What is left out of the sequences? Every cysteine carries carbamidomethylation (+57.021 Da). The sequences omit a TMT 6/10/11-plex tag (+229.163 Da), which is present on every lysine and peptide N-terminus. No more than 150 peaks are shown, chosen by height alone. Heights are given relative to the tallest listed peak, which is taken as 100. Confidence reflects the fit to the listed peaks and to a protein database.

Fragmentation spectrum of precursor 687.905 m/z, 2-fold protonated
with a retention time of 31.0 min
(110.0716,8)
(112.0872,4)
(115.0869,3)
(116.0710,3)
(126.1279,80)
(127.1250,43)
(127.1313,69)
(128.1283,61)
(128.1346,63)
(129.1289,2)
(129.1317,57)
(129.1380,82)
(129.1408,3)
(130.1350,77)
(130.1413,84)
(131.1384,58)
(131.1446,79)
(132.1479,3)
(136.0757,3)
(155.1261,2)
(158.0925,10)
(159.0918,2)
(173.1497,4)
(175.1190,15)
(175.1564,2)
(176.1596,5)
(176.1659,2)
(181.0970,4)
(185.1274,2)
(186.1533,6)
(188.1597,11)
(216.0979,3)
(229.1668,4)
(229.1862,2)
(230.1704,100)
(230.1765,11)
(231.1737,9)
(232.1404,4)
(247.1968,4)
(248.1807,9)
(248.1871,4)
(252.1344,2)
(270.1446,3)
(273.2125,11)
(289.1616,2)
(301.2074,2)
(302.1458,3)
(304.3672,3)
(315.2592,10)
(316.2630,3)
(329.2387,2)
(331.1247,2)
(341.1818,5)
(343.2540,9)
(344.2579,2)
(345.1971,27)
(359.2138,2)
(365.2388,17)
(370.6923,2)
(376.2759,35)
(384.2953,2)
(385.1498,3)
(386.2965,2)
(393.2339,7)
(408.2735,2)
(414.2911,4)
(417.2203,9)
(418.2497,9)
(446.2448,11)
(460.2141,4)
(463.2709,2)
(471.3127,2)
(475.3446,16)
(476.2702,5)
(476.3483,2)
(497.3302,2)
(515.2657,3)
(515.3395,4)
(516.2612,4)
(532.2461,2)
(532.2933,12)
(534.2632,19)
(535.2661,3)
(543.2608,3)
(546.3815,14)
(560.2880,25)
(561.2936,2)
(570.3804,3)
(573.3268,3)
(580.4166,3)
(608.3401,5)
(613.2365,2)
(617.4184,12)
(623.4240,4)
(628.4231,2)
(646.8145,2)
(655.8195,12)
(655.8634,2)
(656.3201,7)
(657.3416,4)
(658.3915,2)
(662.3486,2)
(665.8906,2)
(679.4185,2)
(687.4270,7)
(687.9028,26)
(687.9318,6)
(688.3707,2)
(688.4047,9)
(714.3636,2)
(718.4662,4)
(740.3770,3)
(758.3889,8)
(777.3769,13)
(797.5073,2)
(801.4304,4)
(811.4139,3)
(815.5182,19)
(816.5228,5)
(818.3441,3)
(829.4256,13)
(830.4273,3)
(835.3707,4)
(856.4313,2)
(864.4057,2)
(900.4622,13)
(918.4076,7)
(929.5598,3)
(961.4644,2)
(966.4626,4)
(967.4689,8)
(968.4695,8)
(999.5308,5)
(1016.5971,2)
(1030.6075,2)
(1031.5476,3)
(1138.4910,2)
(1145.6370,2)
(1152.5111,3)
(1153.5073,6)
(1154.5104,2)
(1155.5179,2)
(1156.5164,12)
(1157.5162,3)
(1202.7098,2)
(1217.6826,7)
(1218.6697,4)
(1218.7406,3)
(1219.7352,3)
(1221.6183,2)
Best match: DTNPTAAVK (secure, 99%)
Chemical formula: C54[13C]8H105N13[15N]2O19
Theoretical neutral mass: 1373.7920 Da
Backbone bonds with an ion: 8 of 8
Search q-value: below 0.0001
Protein's organism: Homo sapiens
Observed mass: 1373.795 Da
Interpreted peaks:
whole tag: 230.17
reporter: 130.14
reporter: 129.14
reporter: 126.13
reporter: 131.14
reporter: 130.14
reporter: 127.13
reporter: 128.13
reporter: 128.13
reporter: 131.14
reporter: 129.13
reporter: 127.13
y1: 376.28
b1: 345.20
precursor++: 687.90
b3: 560.29
y6: 815.52
y2: 475.34
y3: 546.38
b7: 900.46
b6: 829.43
a3: 532.29
y4: 617.42
b2: 446.24
whole tag 13C: 231.17
precursor++ 13C: 688.40
a2: 418.25
b5: 758.39
int. PTAA: 341.18
y6 13C: 816.52
b8: 999.53
a6: 801.43
y5: 718.47
b4: 657.34
int. PTA: 270.14
b3-NH3: 543.26
b5-H2O: 740.38
reporter 13C: 132.15
y7: 929.56
reporter: 129.14
b6 13C: 830.43
b6-H2O: 811.41
y8: 1030.61
int. PTA-H2O: 252.13
y2 13C: 476.35
y6-H2O: 797.51
b3 13C: 561.29
reporter: 129.13

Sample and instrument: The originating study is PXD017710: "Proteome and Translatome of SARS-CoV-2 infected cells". The sample comes from Homo sapiens. Sample conditions: run type: fraction series; material: cells; fraction: 4. Protein cleavage by trypsin. Instrument used: Q Exactive HF. Fragmentation used: HCD.